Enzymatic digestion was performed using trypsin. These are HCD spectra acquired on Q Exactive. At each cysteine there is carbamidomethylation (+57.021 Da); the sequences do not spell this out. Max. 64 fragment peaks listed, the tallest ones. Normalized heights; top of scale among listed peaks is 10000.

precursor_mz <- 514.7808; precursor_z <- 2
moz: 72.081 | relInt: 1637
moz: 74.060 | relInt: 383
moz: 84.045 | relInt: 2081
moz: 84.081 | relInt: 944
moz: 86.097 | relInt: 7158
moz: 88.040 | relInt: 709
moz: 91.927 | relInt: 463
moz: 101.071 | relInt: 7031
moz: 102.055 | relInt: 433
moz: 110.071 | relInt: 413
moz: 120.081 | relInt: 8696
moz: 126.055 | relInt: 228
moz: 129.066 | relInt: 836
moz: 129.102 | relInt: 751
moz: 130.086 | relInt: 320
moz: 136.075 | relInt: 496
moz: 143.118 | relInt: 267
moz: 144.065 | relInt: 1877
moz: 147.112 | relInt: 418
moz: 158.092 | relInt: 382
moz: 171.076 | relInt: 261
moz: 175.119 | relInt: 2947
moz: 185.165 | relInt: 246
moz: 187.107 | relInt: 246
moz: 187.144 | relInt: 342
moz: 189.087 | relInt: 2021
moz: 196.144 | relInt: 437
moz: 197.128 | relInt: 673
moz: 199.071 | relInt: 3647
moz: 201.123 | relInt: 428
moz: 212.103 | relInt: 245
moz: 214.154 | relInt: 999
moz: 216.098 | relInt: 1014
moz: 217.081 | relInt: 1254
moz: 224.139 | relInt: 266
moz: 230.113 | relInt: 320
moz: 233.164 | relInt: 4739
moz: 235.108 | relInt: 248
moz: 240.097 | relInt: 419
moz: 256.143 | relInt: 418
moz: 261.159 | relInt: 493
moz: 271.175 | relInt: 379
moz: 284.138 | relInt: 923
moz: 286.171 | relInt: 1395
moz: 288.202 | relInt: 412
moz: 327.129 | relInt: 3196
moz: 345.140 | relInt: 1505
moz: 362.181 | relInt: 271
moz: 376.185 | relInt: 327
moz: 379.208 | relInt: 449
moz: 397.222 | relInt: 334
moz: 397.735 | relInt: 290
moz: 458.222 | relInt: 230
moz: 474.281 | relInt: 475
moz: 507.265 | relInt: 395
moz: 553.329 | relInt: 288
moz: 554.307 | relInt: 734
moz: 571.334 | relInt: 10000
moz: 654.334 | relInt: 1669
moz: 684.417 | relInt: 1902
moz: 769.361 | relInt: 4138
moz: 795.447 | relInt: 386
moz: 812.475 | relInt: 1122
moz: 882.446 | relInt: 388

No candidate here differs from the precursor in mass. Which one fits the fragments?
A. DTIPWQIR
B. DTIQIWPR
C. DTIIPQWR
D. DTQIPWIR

DTQIPWIR (D). Matching the b and y ions to the spectrum gives 4 for A, 6 for B, 3 for C and 10 for D.

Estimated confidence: 0.99
Assignments:
175.119,y1+
288.202,y2+
474.281,y3+
571.334,y4+
286.171,y4++
684.417,y5+
812.475,y6+
217.081,b2+
345.140,b3+
458.222,b4+
158.092,y1-NH3+
271.175,y2-NH3+
554.307,y4-NH3+
795.447,y6-NH3+
199.071,b2-H2O+
327.129,b3-H2O+
88.040,a1+
189.087,a2+
212.103,internal TQ-H2O
230.113,internal TQ
256.143,internal PW-CO
284.138,internal PW
397.222,internal IPW
74.060,Imm-T
84.045,Imm-Q-NH3
86.097,Imm-L/I
101.071,Imm-Q
Likely also present: FIDFQGFR (2+), giving b2+ 261.159, b3+ 376.185, y3+ 379.208, y4+ 507.265, y5+ 654.334, y6+ 769.361, y7+ 882.446